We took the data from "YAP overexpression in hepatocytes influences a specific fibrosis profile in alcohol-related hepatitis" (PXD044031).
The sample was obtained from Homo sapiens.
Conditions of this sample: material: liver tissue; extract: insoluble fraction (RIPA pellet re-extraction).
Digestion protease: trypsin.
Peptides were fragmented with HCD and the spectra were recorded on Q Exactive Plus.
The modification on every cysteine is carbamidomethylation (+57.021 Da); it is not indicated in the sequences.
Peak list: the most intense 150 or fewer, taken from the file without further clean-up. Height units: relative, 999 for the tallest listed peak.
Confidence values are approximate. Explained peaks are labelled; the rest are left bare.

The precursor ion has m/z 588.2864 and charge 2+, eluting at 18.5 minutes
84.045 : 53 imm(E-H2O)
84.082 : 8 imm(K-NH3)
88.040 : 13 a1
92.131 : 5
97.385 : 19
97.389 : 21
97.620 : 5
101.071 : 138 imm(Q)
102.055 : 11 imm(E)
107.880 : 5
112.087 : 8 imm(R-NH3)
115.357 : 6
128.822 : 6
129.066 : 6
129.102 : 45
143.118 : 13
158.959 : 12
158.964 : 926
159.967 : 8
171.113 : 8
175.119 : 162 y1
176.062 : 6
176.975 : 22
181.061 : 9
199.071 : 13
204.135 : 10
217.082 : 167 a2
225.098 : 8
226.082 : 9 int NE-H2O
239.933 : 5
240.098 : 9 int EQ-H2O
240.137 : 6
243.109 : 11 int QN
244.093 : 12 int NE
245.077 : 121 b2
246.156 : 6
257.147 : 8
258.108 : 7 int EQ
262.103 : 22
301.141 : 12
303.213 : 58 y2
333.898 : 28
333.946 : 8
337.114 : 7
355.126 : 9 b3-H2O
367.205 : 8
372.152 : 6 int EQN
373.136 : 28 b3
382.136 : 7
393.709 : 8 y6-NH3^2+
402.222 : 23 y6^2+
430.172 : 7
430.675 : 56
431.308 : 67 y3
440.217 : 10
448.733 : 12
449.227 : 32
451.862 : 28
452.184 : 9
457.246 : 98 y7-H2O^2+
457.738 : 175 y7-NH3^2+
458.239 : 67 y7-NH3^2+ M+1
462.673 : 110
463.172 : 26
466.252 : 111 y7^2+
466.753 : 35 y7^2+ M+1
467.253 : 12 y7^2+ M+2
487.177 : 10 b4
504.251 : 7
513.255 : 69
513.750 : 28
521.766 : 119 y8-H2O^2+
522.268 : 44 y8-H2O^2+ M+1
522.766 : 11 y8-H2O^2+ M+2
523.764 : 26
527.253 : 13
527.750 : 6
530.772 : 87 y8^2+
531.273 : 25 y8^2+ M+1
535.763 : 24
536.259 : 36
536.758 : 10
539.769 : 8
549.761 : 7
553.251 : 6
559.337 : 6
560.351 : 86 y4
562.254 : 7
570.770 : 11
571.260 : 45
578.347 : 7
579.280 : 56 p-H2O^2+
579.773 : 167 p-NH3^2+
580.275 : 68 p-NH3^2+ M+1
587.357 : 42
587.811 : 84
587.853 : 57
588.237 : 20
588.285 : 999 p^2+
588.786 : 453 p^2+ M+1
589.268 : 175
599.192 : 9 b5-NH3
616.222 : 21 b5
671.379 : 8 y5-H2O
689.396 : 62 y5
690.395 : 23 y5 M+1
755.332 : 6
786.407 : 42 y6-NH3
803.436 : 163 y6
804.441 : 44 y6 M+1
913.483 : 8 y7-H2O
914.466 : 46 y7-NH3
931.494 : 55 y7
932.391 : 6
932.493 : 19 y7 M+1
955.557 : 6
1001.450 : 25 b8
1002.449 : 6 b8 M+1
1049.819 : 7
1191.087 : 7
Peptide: DEQNEEKKR
P(correct): 99%
Calculated monoisotopic mass: 1174.5578 Da; Matched intensity: 64%; Taxon: Homo sapiens; Order not fixed by the main ion series: none